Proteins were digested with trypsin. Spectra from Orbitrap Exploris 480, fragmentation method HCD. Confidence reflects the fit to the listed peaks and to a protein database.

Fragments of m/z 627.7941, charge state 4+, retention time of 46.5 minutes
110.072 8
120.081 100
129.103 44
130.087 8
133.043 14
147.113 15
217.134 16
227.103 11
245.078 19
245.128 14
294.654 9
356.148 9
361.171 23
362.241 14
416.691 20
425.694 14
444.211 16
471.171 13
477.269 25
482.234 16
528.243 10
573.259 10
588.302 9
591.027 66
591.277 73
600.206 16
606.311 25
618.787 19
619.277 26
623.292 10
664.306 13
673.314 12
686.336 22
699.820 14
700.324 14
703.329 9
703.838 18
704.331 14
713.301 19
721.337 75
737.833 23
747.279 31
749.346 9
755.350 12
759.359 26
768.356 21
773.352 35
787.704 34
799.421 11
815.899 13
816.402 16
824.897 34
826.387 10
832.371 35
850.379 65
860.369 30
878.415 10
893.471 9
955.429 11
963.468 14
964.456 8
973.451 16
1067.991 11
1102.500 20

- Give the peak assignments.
  - 147.113: y(1) +K
- 362.241: y(3) +SK
- 477.269: y(4) +D
- 606.311: y(5) +E
- 721.337: y(6) +D
- 361.171: y(6)(2+)
- 850.379: y(7) +E
- 425.694: y(7)(2+)
- 963.468: y(8) +L
- 482.234: y(8)(2+)
- 703.838: y(12)(2+)
- 768.356: y(13)(2+) +E
- 824.897: y(14)(2+) +L
- 1067.991: y(18)(2+)
- 755.350: y(19)(3+) +E
- 787.704: y(20)(3+) +P
- 591.027: y(20)(4+)
- 245.128: b(2) +FP
- 747.279: b(6)
- 860.369: b(7) +I
- 973.451: b(8) +L
- 1102.500: b(9) +E
- 673.314: b(11)(2+) +KD
- 737.833: b(12)(2+) +E
- 773.352: b(13)(2+) +A
- 129.103: y(1)-H2O
- 130.087: y(1)-NH3
- 588.302: y(5)-H2O
- 294.654: y(5)-H2O(2+)
- 703.329: y(6)-H2O
- 832.371: y(7)-H2O
- 416.691: y(7)-H2O(2+)
- 759.359: y(13)-H2O(2+)
- 815.899: y(14)-H2O(2+)
- 955.429: b(8)-H2O
- 664.306: b(11)-H2O(2+)
- 217.134: a(2)
- 623.292: precursor-H2O(4+)
- 227.103: internal PE
- 245.078: internal ED
- 356.148: internal PEE
- 444.211: internal KDEA
- 471.171: internal PEED
- 713.301: internal PEEDEI
- 120.081: imm. F
- 591.277: y(20)(4+)+i
- 816.402: y(14)-H2O(2+)+i

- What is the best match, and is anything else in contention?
  FPEEDEILEKDEALEDEDSKK (99%)